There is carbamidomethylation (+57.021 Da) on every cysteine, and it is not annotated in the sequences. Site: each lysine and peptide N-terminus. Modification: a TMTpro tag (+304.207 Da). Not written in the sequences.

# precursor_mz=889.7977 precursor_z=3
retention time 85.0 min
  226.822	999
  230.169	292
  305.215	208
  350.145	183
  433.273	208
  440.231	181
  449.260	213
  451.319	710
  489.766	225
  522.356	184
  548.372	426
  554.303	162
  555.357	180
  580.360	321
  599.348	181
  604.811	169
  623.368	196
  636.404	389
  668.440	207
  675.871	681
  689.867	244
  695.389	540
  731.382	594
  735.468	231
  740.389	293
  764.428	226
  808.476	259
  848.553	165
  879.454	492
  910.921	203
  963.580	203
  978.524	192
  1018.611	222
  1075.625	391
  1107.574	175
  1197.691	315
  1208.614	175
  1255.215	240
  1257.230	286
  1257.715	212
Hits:
- MSLQDVETMMPHDLVNAK: 99%
Mods: only the fixed ones
Molecular formula: C102[13C]14H193N25[15N]4O35S3
Monoisotopic mass: 2666.3727 Da
Matched intensity: 34%
Cleavages seen: 12 of 17
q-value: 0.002
Species: Bdellovibrio bacteriovorus
Fragment assignments: y1 (451.319); b5 (879.454); y3 (636.404); y8 (1197.691); y4 (735.468); b4 (764.428); cleaved tag (305.215); y6 (963.580); b6 (978.524); y2 (522.356); int PHD (350.145); y8²⁺ (599.348); b8 (1208.614); b7 (1107.574); y5 (848.553)

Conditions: Cleavage enzyme: trypsin. Analysis was carried out on Orbitrap Fusion Lumos.